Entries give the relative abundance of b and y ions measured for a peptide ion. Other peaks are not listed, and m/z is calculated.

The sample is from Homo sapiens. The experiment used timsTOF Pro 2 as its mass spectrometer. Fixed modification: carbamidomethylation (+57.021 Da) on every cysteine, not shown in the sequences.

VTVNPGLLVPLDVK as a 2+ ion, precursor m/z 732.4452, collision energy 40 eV
1364.815|77(y13) 1263.767|101(y12) 1164.699|158(y11) 1050.656|838(y10)
990.598|34(b10) 953.603|231(y9) 896.582|223(y8) 893.545|127(b9)
794.477|103(b8) 783.497|303(y7) 681.393|173(b7) 670.413|396(y6)
571.345|999(y5) 568.309|73(b6) 511.287|106(b5) 474.292|60(y4)
414.235|170(b4) 361.208|303(y3) 300.192|130(b3) 246.181|155(y2)

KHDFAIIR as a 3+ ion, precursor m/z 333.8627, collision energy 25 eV
734.420|662(y6) 619.393|407(y5) 599.294|554(b5) 528.257|337(b4)
472.324|999(y4) 436.243|974(y7^2+) 401.287|522(y3) 381.188|433(b3)
367.713|57(y6^2+) 288.203|948(y2)

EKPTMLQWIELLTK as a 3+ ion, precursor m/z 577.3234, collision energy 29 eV
1127.592|571(b9) 1030.593|285(y8) 1014.508|523(b8) 902.535|219(y7)
828.428|885(b7) 716.455|419(y6) 700.370|657(b6) 603.371|999(y5)
587.286|542(b5) 474.329|923(y4) 361.245|761(y3)

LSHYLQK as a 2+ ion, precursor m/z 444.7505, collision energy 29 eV
775.410|899(y6) 742.388|645(b6) 688.378|881(y5) 614.330|999(b5)
551.319|799(y4) 501.246|972(b4) 388.255|799(y3) 338.182|872(b3)

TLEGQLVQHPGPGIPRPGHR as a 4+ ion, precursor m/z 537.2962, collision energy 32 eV
1140.638|280(y11) 1043.586|230(y10) 986.564|217(y9) 986.529|163(b19^2+)
966.519|201(y18^2+) 901.998|334(y17^2+) 873.487|150(y16^2+) 809.458|297(y15^2+)
752.916|481(y14^2+) 719.406|351(y6) 703.382|723(y13^2+) 639.352|447(y12^2+)
570.823|736(y11^2+) 529.262|326(b5) 522.297|719(y10^2+) 466.252|389(y4)
369.199|405(y3) 360.207|999(y6^2+) 215.139|376(b2)

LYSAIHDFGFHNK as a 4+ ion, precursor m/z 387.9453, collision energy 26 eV
1114.543|104(y9) 1001.459|534(y8) 864.400|999(y7) 749.373|686(y6)
718.341|191(y12^2+) 636.810|495(y11^2+) 602.305|769(y5) 593.294|330(y10^2+)
545.283|339(y4) 502.745|413(b9^2+) 501.233|695(y8^2+) 432.704|465(y7^2+)
398.215|274(y3) 277.155|460(b2) 261.156|508(y2)